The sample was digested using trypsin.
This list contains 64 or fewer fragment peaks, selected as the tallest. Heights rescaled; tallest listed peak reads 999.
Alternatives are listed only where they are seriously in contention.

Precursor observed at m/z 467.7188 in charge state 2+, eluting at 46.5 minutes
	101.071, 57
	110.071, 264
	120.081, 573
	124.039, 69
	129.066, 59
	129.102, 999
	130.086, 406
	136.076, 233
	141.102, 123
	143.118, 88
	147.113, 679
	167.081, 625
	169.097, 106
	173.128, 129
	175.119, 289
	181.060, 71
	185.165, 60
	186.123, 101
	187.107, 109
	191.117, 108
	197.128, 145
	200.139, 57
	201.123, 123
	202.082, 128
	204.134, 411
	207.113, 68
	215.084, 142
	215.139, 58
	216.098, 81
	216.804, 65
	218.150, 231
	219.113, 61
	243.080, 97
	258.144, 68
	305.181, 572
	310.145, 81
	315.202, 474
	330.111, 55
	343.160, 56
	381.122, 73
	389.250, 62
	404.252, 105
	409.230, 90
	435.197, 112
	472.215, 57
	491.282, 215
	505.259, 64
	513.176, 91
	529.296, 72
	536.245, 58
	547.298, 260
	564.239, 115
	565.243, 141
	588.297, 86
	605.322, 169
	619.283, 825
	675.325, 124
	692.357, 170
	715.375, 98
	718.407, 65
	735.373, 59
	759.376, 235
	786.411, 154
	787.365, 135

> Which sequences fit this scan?
[Gln->pyro-Glu]-QMSNSVTGK, confident

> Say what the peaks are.
147.113 y1+
204.134 y2+
305.181 y3+
404.252 y4+
491.282 y5+
605.322 y6+
692.357 y7+
243.080 b2+
330.111 b3+
129.102 y1-H2O+
130.086 y1-NH3+
186.123 y2-H2O+
187.107 y2-NH3+
588.297 y6-NH3+
675.325 y7-NH3+
513.176 b5-H2O+
215.084 a2+
258.144 VTG internal
101.071 imm Q